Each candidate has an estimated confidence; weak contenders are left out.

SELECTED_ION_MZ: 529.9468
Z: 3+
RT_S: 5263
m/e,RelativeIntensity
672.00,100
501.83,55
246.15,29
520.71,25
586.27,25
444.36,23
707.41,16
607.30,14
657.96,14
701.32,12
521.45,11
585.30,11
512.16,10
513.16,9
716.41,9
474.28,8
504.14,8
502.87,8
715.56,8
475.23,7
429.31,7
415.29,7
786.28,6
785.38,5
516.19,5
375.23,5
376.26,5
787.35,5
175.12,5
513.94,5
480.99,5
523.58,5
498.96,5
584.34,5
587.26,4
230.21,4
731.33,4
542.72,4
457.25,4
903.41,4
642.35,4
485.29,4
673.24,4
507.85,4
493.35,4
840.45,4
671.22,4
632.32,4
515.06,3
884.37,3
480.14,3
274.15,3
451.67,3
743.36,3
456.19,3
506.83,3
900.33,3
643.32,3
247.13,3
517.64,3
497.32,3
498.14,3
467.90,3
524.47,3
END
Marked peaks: 175.12 is y1, 246.15 is y2, 375.23 is y3, 504.14 is y4, 632.32 is y5, 731.33 is y6, 444.36 is y7++, 501.83 is y8++, 457.25 is b2, 586.27 is b3, 701.32 is b4, 607.30 is b8++, 672.00 is b9++, 707.41 is b10++, 587.26 is b3 iso1
Best hit: [TMT6plex]-NIEDRVQEEAR
Confidence in the match: secure, 99%
Mods: a TMT 6/10/11-plex tag on the N-terminus; Elemental formula: C62[13C]4H111N20[15N]O24; Calculated mass: 1586.8215 Da; Intensity explained: 54%; Backbone bonds with an ion: 9 of 10; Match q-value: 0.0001; Neutral mass: 1586.819 Da

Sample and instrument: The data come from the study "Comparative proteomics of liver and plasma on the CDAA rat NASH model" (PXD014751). Derived from Rattus norvegicus. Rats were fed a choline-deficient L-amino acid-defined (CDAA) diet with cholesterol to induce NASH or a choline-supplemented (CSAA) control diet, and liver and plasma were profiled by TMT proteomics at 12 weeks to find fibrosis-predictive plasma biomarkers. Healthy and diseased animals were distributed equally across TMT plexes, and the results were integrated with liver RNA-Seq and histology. The sample: strain: Han Wistar (RjHan:WI); time: 12 weeks on diet; diet: CDAA and CSAA animals mixed in one TMT plex. Digestion protease: trypsin. The mass spectrometer used was Orbitrap Fusion Lumos, with CID as the fragmentation method. Expect fragment mass errors of up to 0.5 m/z.